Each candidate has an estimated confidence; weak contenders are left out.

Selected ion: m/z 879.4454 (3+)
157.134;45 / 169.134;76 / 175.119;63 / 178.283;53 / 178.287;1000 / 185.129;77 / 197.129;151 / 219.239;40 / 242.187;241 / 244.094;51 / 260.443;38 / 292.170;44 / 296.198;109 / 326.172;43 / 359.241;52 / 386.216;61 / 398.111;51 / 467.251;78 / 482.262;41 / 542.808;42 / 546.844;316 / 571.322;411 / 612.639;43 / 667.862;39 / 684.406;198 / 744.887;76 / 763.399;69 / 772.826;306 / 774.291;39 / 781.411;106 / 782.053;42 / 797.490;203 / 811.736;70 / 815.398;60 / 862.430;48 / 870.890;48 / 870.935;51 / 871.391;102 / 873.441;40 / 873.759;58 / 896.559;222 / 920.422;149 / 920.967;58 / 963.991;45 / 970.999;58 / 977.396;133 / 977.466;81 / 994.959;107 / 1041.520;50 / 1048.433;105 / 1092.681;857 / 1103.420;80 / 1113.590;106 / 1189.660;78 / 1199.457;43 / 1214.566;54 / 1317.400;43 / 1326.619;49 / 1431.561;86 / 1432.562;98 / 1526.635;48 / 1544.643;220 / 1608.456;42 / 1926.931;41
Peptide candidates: {"ALEDM[Oxidation]GFYC[Carbamidomethyl]VDNLPVVLLPDLAR": "very likely"}
Calculated monoisotopic mass: 2635.3026 Da; Error: +4.5 ppm; Explained intensity: 42%; Observed mass: 2635.314 Da; Residues whose order the peaks leave open: A1-L2, E3-C9, V10-N12, P14-V15, P19-D20, L21-A22
Assignments: y10 1092.681; y5 571.322; y10²⁺ 546.844; y8 896.559; b13 1544.643; y7 797.490; y6 684.406; internal-PVV 296.198; b12+i 1432.562; b12 1431.561; b9 1103.420; b2 185.129; y1 175.119; y3 359.241; b13-H2O 1526.635; a2 157.134; internal-LPD 326.172; precursor-H2O³⁺ 873.441

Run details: The specimen is from Escherichia coli. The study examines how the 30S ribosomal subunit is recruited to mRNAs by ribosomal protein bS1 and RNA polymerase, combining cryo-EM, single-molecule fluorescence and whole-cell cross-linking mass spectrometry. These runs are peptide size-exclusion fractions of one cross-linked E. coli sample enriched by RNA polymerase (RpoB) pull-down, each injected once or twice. Sample details: fraction: peptide SEC fraction 6. The proteins had been digested by trypsin. Spectra from Orbitrap Fusion Lumos, fragmentation method HCD.